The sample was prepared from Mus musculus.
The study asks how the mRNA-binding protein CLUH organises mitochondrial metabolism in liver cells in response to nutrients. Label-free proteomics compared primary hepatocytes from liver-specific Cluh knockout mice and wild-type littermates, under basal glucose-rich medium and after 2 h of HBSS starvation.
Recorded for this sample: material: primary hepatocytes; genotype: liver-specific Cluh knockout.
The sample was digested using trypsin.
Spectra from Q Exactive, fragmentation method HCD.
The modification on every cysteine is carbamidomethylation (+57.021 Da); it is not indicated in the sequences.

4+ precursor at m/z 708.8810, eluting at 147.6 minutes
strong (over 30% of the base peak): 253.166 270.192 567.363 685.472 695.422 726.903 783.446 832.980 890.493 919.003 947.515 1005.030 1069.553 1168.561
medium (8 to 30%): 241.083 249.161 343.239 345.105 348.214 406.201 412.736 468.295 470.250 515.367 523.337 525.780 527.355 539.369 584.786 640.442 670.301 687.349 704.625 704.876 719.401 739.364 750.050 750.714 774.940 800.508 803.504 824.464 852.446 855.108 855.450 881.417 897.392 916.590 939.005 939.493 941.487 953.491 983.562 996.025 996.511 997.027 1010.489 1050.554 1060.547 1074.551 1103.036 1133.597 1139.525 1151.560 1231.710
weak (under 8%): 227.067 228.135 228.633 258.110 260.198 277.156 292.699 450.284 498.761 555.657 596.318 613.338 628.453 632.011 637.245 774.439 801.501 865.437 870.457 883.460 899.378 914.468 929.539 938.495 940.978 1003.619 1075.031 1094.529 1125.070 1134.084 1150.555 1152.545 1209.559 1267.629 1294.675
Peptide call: IRPTVQEDGGDVIYRGFEDGIVRLK - firm
Modifications: none | Monoisotopic mass: 2831.4930 Da | Precursor error: +0.7 ppm | Share of listed intensity explained: 74% | Cleavages seen: 17 of 24 | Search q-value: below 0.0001 | Protein: NFU1 iron-sulfur cluster scaffold homolog, mitochondrial (Nfu1, Q9QZ23) | Residues: 181-205 | Organism: Mus musculus | Observed mass: 2831.495 Da | Stretches of unproven order: I1-R2, P3-T4, Y14-F17, V22-R23, L24-K25
Marked peaks:
y13^2	783.45
b5	567.36
y17^2	947.52
y18^2	1005.03
y12^2	726.90
b6	695.42
y14^2	832.98
b2	270.19
b2-NH3	253.17
y19^2	1069.55
y16^2	919.00
y15^2	890.49
y6	685.47
b11	1168.56
b7	824.46
b4	468.30
y4	515.37
b6^2	348.21
IY-CO internal	249.16
b8	939.49
a5	539.37
y19-H2O^2	1060.55
b9	996.51
y23^3 iso1	855.45
precursor-NH3^4 iso1	704.88
y6^2	343.24
b11^2	584.79
y7	800.51
precursor-NH3^4	704.63
b11-H2O iso1	1151.56
b7^2	412.74
y17-NH3^2	939.01
y13-NH3^2	774.94
b20^2	1103.04
b8^2	470.25
y18-H2O^2	996.03
y23^3	855.11
DGGD internal	345.11
b11-H2O	1150.56
b9^2	498.76
b4-H2O	450.28
y14^3	555.66
IY internal	277.16
VQ internal	228.14
b20-NH3^2	1094.53
y17^3	632.01
b12	1267.63
y2	260.20
QE internal	258.11
y13-H2O^2	774.44
y20-NH3^2	1125.07
y8	929.54
y5	628.45